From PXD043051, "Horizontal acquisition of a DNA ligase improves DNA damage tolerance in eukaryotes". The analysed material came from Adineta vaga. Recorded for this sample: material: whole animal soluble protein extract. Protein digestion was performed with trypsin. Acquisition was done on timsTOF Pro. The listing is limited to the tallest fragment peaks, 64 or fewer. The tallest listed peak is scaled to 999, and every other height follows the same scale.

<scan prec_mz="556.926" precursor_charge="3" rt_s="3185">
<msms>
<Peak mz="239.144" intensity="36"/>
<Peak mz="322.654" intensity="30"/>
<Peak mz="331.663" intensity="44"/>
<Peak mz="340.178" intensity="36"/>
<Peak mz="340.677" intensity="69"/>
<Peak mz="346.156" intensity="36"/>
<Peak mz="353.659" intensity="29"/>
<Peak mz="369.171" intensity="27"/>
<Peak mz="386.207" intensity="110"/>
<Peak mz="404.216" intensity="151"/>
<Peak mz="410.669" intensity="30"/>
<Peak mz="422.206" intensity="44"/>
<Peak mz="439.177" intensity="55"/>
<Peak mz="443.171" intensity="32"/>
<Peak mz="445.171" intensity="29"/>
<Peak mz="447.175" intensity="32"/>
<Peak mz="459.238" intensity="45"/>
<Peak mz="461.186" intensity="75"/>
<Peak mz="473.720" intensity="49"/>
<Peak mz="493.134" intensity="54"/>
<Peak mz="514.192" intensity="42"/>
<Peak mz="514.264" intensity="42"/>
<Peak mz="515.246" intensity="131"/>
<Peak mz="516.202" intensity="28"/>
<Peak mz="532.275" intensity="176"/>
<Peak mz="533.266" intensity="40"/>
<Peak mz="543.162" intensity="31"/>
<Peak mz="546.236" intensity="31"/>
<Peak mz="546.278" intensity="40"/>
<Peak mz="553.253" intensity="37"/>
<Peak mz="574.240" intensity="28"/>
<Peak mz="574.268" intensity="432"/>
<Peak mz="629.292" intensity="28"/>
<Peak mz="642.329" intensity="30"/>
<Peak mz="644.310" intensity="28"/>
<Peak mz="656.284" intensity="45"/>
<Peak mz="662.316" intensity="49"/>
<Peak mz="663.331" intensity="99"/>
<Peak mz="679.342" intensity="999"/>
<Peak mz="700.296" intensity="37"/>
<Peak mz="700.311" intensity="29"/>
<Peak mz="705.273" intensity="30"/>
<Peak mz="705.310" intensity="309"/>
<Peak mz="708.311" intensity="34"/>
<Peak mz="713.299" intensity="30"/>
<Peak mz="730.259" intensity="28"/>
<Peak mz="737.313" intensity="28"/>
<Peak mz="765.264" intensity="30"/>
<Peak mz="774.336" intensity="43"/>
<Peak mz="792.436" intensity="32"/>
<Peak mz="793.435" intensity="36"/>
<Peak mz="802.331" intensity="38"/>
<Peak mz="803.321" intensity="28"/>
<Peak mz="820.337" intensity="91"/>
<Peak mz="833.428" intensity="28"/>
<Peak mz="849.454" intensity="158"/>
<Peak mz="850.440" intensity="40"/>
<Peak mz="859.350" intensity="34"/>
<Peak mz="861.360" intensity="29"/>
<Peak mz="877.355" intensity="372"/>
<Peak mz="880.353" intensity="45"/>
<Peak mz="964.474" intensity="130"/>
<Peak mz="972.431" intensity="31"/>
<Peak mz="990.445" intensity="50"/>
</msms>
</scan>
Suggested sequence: KGC(+57.02)DLMDGIFQEQK (0.99)
Mods: carbamidomethylation on C3
Elemental formula: C70H113N19O24S2
Calculated monoisotopic mass: 1667.7647 Da
Intensity explained: 72%
Backbone bonds with an ion: 9 of 13
Protein: Succinate dehydrogenase [ubiquinone] flavoprotein subunit, mitochondrial (EDS130_LOCUS12588, A0A814DMV3)
Location: 533-546
Precursor neutral mass: 1667.756 Da
Peak annotations: 679.342 -> y5; 574.268 -> b5; 877.355 -> b8; 705.310 -> b6; 532.275 -> y4; 849.454 -> y7; 404.216 -> y3; 515.246 -> y4-NH3; 964.474 -> y8; 386.207 -> y3-H2O; 820.337 -> b7; 461.186 -> b4; 439.177 -> b8++; 990.445 -> b9; 662.316 -> y11++; 331.663 -> y5-NH3++; 514.264 -> y4-H2O; 802.331 -> b7-H2O; 340.178 -> y5++; 346.156 -> b3; 859.350 -> b8-H2O; 443.171 -> b4-H2O; 792.436 -> y6; 972.431 -> b9-H2O; 410.669 -> b7++; 803.321 -> b7-NH3